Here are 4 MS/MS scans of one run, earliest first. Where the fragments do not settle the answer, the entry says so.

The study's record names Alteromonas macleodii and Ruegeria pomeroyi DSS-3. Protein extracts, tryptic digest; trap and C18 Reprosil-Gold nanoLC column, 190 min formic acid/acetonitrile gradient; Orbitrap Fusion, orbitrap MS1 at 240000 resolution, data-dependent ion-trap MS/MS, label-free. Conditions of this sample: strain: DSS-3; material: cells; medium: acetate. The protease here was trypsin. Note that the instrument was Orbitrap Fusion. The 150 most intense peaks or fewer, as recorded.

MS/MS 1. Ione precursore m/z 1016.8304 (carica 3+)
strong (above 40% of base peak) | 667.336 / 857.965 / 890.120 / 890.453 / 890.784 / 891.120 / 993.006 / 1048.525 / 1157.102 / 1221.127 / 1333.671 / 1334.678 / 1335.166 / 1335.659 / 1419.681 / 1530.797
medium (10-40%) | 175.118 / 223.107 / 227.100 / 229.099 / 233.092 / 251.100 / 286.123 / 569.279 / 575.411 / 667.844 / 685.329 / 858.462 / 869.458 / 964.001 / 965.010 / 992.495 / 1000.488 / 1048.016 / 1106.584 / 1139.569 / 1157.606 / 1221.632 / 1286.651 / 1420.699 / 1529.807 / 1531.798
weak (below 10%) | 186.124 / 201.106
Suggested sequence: YSEPMGATVQ[Deamidated]GPDGKPVPVHMGSHGIGVSR 50%; else YSEPMGATVQGPDGKPVPVHMGSHGIGVSR isolated at M+1 35%
The 1 Da shift has two readings: isotope or deamidation.
Precursor neutral mass: 3047.469 Da
Assignments for the leading candidate:
y27^3 890.45
y27^3 isotope 890.78
y27^3 2nd isotope 891.12
y17^2 857.97
y13 1333.67
y21-17^2 1048.53
y13^2 667.34
y25^2 1221.13
y23^2 1157.10
y17^2 isotope 858.46
y13^2 isotope 667.84
y11^2 569.28
y23^2 isotope 1157.61
y15 1529.81
b2-18 233.09
y20^2 992.50
y9 869.46
y10 1000.49
y22^2 1106.58
y25^2 isotope 1221.63
y21-18^2 1048.02
y26^2 1286.65
y19^2 964.00
a2 223.11
internal-PMG 286.12
internal-EP 227.10
b2 251.10
y1 175.12
internal-PM 229.10
internal-PM-28 201.11
internal-GK 186.12

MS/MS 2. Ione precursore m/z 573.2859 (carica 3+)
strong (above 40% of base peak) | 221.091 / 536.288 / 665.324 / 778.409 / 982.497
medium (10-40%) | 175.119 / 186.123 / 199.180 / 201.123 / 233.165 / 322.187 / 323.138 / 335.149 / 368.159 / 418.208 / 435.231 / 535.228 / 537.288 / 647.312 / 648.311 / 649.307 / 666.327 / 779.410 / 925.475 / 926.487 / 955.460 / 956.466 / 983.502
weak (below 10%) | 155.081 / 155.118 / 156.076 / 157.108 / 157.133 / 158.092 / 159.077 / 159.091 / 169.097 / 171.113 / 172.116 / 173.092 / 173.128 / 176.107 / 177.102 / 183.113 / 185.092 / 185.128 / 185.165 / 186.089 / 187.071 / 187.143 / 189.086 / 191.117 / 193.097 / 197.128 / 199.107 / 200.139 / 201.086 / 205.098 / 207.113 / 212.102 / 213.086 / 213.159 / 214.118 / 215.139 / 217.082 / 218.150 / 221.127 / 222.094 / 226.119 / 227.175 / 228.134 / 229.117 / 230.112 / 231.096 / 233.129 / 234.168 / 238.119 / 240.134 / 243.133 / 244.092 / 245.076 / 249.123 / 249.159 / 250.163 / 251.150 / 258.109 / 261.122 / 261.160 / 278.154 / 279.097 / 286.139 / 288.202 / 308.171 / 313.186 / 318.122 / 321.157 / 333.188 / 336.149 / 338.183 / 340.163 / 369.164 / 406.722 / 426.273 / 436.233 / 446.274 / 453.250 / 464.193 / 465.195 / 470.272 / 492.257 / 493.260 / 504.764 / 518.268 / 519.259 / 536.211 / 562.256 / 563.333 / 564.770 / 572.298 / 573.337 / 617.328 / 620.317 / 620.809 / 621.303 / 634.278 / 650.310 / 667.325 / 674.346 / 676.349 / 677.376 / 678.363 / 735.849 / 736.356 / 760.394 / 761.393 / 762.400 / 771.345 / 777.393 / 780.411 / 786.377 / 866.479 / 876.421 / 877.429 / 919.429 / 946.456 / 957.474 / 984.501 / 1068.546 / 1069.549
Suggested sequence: LAHLGANYDIIAEC[Carbamidomethyl]R isolated at M+2 90%
Theoretical neutral mass: 1714.8461 Da
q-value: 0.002
Precursor neutral mass: 1716.836 Da (M+2 peak)
Assignments:
y4 535.23
y5 648.31
y1 175.12
y2 335.15
b9 955.46
b9 isotope 956.47
b3 322.19
b7 677.38
y3 464.19
y1-17 158.09
b10 1068.55
y6 761.39
b2 185.13
b10 isotope 1069.55
b9 2nd isotope 957.47
y2-17 318.12
a2 157.13
b6 563.33
y7 isotope 877.43
y7 876.42
y3 isotope 465.20
y6 isotope 762.40
y2 isotope 336.15
internal-HLG 308.17
y1-18 157.11

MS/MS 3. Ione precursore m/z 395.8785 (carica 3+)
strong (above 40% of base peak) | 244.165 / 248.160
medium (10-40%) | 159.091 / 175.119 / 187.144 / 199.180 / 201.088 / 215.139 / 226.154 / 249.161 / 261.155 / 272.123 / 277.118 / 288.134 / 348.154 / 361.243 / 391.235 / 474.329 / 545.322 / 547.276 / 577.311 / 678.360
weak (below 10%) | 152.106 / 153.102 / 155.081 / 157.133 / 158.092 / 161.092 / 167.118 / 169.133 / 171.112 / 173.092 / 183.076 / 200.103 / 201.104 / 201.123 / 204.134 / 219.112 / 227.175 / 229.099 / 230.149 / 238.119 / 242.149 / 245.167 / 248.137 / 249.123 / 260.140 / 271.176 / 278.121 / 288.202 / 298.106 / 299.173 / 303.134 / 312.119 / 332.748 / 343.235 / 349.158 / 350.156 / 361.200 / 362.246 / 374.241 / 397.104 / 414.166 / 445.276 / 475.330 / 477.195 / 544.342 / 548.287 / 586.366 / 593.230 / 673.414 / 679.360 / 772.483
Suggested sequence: FEAEAYILTK isolated at M+1 99%
Theoretical neutral mass: 1183.6125 Da
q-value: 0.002
Precursor neutral mass: 1184.614 Da (M+1 peak)
Assignments:
y2 248.16
y3 361.24
b2 277.12
b3 348.15
y2 isotope 249.16
internal-AEA 272.12
y4 474.33
y2-18 230.15
a2 249.12
b4 477.20
y3 isotope 362.25
y4 isotope 475.33
y3-18 343.24
b3 isotope 349.16
b2 isotope 278.12

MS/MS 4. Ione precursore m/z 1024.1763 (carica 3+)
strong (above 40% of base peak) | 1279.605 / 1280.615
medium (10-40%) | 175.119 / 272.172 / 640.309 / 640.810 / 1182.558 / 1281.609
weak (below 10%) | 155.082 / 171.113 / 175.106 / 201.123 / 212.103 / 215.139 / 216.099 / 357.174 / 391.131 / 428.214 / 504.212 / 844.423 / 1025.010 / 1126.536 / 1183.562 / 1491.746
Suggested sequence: DISGMLGAVYNTDAVAVIPGGGTYAMEAVAR isolated at M+1 60%
Precursor neutral mass: 3069.507 Da (M+1 peak)
Assignments:
y13 1279.61
y13 isotope 1280.62
y13 2nd isotope 1281.61
y13^2 640.31
y12 1182.56
y13^2 isotope 640.81
y1 175.12
a2 201.12
b9 844.42
y12 isotope 1183.56
internal-LG 171.11
b5 504.21
internal-DAVA 357.17
internal-NT 216.10
internal-PG 155.08
internal-PGG 212.10